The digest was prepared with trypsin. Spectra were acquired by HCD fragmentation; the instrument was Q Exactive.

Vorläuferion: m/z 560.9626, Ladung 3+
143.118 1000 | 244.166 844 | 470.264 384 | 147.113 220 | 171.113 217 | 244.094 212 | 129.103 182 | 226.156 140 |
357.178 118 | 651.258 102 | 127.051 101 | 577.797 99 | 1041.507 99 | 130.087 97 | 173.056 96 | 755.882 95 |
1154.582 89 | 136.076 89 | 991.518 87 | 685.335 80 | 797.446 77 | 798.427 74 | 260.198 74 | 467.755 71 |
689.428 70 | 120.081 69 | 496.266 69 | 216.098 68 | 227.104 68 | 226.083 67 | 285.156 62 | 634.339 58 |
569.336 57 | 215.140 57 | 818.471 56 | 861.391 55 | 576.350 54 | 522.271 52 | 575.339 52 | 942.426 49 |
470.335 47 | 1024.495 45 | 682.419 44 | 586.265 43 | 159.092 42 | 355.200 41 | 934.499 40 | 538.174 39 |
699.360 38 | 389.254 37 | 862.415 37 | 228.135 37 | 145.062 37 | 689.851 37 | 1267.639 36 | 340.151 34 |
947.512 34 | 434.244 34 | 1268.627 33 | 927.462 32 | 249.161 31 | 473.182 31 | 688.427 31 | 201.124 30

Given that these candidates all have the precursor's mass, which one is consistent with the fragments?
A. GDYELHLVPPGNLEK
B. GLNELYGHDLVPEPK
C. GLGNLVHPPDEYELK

B fits best. Matched b and y fragment ions: 4 for A, 16 for B and 5 for C.

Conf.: 0.99
Peak labels: 129.103 [y1-H2O]; 130.087 [y1-NH3]; 136.076 [immonium Y]; 143.118 [a2]; 147.113 [y1]; 171.113 [b2]; 216.098 [int NE-CO]; 226.083 [int NE-H2O]; 226.156 [y2-H2O]; 227.104 [int PE]; 228.135 [int LN]; 244.094 [int NE]; 244.166 [y2]; 285.156 [b3]; 355.200 [y3-H2O]; 357.178 [int LNE]; 467.755 [y8++]; 470.264 [y4]; 473.182 [int YGHD]; 496.266 [y9++]; 569.336 [y5]; 577.797 [y10++]; 634.339 [y11++]; 682.419 [y6]; 689.851 [y12-H2O++]; 755.882 [y13++]; 797.446 [y7]; 934.499 [y8]; 991.518 [y9]; 1154.582 [y10]